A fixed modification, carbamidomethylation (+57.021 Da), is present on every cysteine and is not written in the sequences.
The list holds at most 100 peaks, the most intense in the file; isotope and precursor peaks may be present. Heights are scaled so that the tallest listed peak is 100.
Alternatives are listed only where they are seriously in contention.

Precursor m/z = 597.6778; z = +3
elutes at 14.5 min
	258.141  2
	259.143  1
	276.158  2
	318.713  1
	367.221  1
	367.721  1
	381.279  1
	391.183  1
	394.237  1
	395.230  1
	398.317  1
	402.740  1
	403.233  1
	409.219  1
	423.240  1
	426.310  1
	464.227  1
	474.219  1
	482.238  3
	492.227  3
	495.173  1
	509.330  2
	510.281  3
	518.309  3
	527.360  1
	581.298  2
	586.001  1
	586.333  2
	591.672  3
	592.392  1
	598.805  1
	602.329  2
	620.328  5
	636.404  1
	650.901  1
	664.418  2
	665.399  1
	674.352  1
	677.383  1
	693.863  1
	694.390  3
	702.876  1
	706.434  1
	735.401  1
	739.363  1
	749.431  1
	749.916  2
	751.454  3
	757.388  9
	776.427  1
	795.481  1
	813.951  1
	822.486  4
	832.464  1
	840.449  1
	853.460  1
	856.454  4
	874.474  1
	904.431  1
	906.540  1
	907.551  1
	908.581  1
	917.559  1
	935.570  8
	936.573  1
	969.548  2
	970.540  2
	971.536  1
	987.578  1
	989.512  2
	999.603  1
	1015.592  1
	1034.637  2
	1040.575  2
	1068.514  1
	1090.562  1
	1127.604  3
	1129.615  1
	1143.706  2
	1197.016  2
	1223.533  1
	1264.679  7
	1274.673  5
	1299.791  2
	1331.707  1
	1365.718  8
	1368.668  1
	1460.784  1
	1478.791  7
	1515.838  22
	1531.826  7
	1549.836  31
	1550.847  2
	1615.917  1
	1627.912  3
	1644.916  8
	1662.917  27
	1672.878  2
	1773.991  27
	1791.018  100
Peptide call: KLALTHSALVHKTDEK (confident)
PTMs: none; Molecular formula: C79H135N23O24; Calculated monoisotopic mass: 1790.0050 Da; Error: +3.6 ppm
Matched peaks: 276.158 is y2, 391.183 is y3, 492.227 is y4, 620.328 is y5, 757.388 is y6, 856.454 is y7, 969.548 is y8, 1040.575 is y9, 1127.604 is y10, 1264.679 is y11, 1365.718 is y12, 1478.791 is y13, 1549.836 is y14, 1662.917 is y15, 426.310 is b4, 527.360 is b5, 664.418 is b6, 751.454 is b7, 822.486 is b8, 935.570 is b9, 1034.637 is b10, 1299.791 is b12, 1644.916 is b15, 258.141 is y2-18, 474.219 is y4-18, 739.363 is y6-18, 674.352 is y12-18(2+), 1460.784 is y13-18, 1531.826 is y14-18, 367.221 is b7-18(2+), 402.740 is b8-18(2+), 403.233 is b8-17(2+), 917.559 is b9-18, 749.431 is b14-18(2+), 749.916 is b14-17(2+), 1627.912 is b15-17, 813.951 is b15-18(2+), 398.317 is a4, 591.672 is precursor-18(3+), 1791.018 is precursor, 409.219 is int. HSAL, 482.238 is int. HKTD, 259.143 is y2-18+i, 367.721 is b7-18(2+)+i, 936.573 is b9+i, 1550.847 is y14+i

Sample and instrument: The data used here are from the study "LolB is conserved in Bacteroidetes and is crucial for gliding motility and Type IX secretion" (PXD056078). Taxon: Flavobacterium johnsoniae. The peptides result from digestion with trypsin. The data come from timsTOF Pro.